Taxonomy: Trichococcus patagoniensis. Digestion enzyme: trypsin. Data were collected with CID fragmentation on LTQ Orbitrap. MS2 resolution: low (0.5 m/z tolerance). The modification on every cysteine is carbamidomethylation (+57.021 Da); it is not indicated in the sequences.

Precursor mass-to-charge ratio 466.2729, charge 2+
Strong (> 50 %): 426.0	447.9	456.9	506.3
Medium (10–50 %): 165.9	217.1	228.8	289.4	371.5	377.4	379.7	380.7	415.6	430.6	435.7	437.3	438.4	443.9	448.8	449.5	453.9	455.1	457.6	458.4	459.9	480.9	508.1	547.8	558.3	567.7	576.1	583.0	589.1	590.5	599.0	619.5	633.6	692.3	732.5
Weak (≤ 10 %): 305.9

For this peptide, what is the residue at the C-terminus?
Residue: arginine (R).

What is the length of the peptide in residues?
Residue count: 8.

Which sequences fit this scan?
1. AQIIPFSR, probability 95%

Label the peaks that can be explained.
* 456.9 = parent-H2O^2+
* 506.3 = y4
* 619.5 = y5
* 732.5 = y6